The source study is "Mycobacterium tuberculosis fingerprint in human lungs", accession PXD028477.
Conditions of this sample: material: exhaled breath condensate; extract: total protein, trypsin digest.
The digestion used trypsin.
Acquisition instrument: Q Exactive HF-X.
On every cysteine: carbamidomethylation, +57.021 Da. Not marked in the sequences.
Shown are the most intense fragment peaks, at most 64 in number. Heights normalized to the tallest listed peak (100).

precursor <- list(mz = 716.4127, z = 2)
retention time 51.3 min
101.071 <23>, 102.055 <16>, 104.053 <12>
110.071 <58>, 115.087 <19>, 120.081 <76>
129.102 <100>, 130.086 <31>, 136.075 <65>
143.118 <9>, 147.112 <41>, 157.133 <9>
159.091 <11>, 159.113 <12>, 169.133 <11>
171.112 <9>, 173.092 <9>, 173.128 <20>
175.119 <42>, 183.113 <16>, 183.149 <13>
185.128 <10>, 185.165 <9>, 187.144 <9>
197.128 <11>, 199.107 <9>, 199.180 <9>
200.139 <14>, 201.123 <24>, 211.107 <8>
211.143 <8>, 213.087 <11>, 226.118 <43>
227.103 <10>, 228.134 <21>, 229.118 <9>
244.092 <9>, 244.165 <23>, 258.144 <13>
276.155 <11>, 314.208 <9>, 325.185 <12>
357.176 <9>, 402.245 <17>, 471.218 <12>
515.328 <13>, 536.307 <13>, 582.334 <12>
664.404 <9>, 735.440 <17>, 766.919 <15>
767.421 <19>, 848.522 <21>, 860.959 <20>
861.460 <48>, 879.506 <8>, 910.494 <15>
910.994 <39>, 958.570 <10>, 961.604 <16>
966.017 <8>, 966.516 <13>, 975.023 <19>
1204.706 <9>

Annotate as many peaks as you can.
y1 +K: 147.112
y2 +E: 276.155
y4 +FL: 536.307
y5 +K: 664.404
y6 +A: 735.440
y7 +L: 848.522
y8 +L: 961.604
y10 +NE: 1204.706
b2 +LN: 228.134
b4 +NE: 471.218
y1-H2O: 129.102
y1-NH3: 130.086
y2-H2O: 258.144
b2-NH3: 211.107
a2: 200.139
int. NEL: 357.176
imm. E: 102.055
imm. F: 120.081

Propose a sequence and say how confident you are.
- LNNELLAKFLEK (high, 99%)

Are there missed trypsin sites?
1 skipped, after K8.

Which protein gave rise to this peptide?
Alpha-1-antiproteinase (SERPINA1, P34955, Bos taurus), residues 289 to 300.